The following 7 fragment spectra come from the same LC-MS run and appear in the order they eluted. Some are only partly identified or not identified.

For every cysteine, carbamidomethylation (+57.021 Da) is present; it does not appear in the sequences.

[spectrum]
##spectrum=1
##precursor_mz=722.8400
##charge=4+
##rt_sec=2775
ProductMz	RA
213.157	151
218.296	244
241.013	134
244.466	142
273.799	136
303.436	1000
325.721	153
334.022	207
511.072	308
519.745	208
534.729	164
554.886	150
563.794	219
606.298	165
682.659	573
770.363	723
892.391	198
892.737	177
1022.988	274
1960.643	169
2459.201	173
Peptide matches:
1. VLGGGDGSAEPGVHDPNSDGVQRGGDGQPR selected as M+1 [weak]
Marked peaks:
213.157: b2
563.794: y11^2
770.363: y15^2
892.391: y28^3
1022.988: y20^2

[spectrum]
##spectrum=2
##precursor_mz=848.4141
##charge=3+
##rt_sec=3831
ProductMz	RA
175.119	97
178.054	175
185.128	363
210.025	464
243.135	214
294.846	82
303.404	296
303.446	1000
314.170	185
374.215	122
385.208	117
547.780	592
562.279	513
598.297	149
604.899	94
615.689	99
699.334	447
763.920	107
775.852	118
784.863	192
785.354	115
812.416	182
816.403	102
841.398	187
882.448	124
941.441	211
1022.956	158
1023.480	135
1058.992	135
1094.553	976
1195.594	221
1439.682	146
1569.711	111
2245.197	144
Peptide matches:
1. ALLEAYAELEEDTPGQIHGMAQR selected as M+1 [very strong]
Marked peaks:
175.119: y1
185.128: b2
243.135: int LE
314.170: int LEA
374.215: y3
547.780: y10^2
562.279: y5
598.297: y11^2
699.334: y6
775.852: y14-18^2
784.863: y14^2
812.416: y7
841.398: y15^2
941.441: y17^2
1022.956: y18^2
1094.553: y10
1195.594: y11
1439.682: y13

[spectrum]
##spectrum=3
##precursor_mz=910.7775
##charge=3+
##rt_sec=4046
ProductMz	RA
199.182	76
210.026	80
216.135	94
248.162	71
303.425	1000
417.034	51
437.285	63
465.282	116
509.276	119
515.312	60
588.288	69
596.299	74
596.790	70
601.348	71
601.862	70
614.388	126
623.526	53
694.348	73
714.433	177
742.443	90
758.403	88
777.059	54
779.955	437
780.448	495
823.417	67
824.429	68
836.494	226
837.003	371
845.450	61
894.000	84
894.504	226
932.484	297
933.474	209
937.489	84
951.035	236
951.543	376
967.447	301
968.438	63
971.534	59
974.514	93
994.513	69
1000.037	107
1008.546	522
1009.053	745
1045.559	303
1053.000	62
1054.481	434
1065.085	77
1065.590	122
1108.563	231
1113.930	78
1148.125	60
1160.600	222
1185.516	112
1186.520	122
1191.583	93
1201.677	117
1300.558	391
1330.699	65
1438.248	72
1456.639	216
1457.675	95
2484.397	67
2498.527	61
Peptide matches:
1. SVSKLVQTMEGLGVDMSGSENANFTK selected as M+1 [very strong]
Protein: Nucleolar GTP-binding protein 1 (Dvir\GJ21086, B4LN40)
Protein's organism: Drosophila virilis
Marked peaks:
248.162: y2
509.276: y4
515.312: b5
614.388: b6
694.348: y6
742.443: b7
967.447: y9
1054.481: y10
1160.600: b11
1185.516: y11
1186.520: y11 13C
1300.558: y12
1330.699: b13
1456.639: y14

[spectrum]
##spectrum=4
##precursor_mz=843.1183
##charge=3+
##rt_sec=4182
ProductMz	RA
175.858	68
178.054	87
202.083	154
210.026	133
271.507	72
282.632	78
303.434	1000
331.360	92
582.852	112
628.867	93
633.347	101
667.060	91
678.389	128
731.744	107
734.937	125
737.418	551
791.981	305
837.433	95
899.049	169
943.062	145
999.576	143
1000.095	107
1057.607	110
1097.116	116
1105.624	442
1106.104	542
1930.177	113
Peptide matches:
1. NSDPDNSSKLLVPTMLQLLERR selected as M+1 [strong]
Protein: Nuclear pore complex protein Nup153 (Dvir\GJ14813, B4MEH1)
Protein's organism: Drosophila virilis
Marked peaks:
202.083: b2
628.867: y10^2
678.389: y11^2
734.937: y12^2
737.418: y19^3
899.049: y15^2
999.576: y17^2
1097.116: y19-17^2
1105.624: y19^2

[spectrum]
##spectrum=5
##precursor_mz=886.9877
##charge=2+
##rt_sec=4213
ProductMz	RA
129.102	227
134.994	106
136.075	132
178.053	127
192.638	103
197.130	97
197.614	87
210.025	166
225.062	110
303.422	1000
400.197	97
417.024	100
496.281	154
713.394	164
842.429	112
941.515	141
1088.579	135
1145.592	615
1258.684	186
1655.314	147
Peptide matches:
1. ALESLIGFVEAPQLER selected as M+1 [strong]
Protein: Nucleolar protein 9 (Dvir\GJ21784, B4LMA6)
Protein's organism: Drosophila virilis
Marked peaks:
496.281: b5-18
713.394: y6
842.429: y7
941.515: y8
1088.579: y9
1145.592: y10
1258.684: y11

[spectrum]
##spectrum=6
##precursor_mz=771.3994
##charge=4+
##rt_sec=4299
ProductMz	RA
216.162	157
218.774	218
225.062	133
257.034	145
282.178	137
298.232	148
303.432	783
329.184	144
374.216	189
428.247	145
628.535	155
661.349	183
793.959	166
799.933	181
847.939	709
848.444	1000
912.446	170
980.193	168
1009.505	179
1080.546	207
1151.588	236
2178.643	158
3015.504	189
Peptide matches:
1. VSLQIASDGADTVEPIYAVAAHFVHDAQR selected as M+2 [strong]
Protein: Uncharacterized protein, isoform B (Dvir\GJ21303, A0A0Q9WE59)
Protein's organism: Drosophila virilis
Marked peaks:
282.178: b3-18
329.184: int SLQ
374.216: y3
428.247: b4
661.349: y12^2
847.939: y15^2
848.444: y15^2 13C
912.446: y16^2
1009.505: y8
1080.546: y9
1151.588: y10

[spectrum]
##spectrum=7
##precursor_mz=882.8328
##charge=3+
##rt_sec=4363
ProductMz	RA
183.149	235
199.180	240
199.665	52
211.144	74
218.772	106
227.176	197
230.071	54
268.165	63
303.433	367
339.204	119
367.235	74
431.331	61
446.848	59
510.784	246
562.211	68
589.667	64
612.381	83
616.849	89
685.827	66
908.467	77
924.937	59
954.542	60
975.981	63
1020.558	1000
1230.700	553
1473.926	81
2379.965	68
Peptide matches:
1. LLLSALQLVDEGYPIPLQGELHAR selected as M+1 [weak]
Marked peaks:
183.149: int PI-28
199.180: a2
211.144: int PI
227.176: b2
339.204: int PLQ
510.784: y9^2
1020.558: y9
1230.700: y11

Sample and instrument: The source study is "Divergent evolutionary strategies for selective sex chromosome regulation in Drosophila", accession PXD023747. Source organism: Drosophila virilis. The study asks how the dosage compensation complex selects X-chromosome binding sites in Drosophila virilis compared with D. melanogaster. FLAG-tagged virilis MSL2 was affinity-purified and its interacting proteins identified by label-free mass spectrometry against FLAG-only control pull-downs, with 4 biological replicates each. Conditions of this sample: treatment: FLAG pull-down of MSL2vir-FLAG; extract: anti-FLAG affinity purification, on-bead tryptic digest. The digesting enzyme was trypsin. Data were collected with HCD fragmentation on Q Exactive HF.